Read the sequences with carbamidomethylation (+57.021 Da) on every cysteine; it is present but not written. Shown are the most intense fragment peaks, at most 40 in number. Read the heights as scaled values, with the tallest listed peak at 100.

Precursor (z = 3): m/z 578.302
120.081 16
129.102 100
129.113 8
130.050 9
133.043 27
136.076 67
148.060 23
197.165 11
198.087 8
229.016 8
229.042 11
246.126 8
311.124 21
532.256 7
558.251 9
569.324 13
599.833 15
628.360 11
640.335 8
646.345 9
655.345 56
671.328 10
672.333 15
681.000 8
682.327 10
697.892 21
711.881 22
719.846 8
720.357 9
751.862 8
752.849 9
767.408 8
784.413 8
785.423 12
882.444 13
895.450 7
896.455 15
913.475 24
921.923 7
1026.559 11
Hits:
  KVEALSPGDRQQIYE, probability 0.90
Mods: none | Elemental formula: C75H121N21O26 | Backbone bonds with an ion: 4 of 14 | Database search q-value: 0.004 | Organism: Homo sapiens | Neutral mass: 1731.884 Da | Stretches of unproven order: K1-S6, P7-Q12
Peak annotations: y1 +E at 148.060, y2 +Y at 311.124, b6 at 628.360, b12 2+ at 655.345, b13 2+ +I at 711.881, y1-H2O at 130.050, b12-H2O 2+ at 646.345, b14-H2O 2+ at 784.413, int PGDRQQ at 682.327, Imm-R at 129.113, Imm-Y at 136.076

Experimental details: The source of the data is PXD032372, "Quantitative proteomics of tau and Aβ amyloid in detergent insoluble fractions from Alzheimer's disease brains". The sample originates from Homo sapiens. Sample details: material: frontal cortex; clinical group: Alzheimer's disease. Proteins were digested with Lys-N. Fragmentation was carried out by HCD, with Orbitrap Eclipse as the instrument.